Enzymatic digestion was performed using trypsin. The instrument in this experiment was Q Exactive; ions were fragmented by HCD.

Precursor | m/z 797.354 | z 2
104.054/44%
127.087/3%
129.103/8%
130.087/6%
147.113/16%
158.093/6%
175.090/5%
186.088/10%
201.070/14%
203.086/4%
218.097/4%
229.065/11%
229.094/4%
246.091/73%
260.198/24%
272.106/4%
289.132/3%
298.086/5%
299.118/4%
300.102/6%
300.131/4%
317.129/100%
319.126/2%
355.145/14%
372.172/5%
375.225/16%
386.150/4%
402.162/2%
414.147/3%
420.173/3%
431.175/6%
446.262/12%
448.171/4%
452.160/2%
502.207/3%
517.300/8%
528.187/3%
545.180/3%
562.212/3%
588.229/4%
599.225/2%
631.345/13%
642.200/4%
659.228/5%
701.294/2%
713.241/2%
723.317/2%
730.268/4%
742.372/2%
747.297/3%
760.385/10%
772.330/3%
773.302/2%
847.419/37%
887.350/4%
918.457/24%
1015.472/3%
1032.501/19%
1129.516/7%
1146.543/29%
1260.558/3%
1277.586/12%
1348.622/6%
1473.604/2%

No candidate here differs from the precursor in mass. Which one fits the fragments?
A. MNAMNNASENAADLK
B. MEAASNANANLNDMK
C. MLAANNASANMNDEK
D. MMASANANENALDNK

Choice A, MNAMNNASENAADLK.

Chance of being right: 99%
Annotation: 104.054 is imm. M, 129.103 is y1-H2O, 130.087 is y1-NH3, 147.113 is y1, 158.093 is int. NA-CO, 175.090 is int. AM-CO, 186.088 is int. NA, 203.086 is int. AM, 218.097 is a2, 229.065 is b2-NH3, 229.094 is int. NN, 246.091 is b2, 260.198 is y2, 289.132 is a3, 299.118 is b3-H2O, 300.102 is b3-NH3, 300.131 is int. NNA, 317.129 is b3, 375.225 is y3, 402.162 is int. NASE, 420.173 is a4, 431.175 is int. NAMN, 446.262 is y4, 448.171 is b4, 517.300 is y5, 562.212 is b5, 631.345 is y6, 659.228 is b6-NH3, 723.317 is y14-NH3^2, 730.268 is b7-NH3, 742.372 is y7-H2O, 747.297 is b7, 760.385 is y7, 847.419 is y8, 918.457 is y9, 1015.472 is y10-NH3, 1032.501 is y10, 1129.516 is y11-NH3, 1146.543 is y11, 1260.558 is y12-NH3, 1277.586 is y12, 1348.622 is y13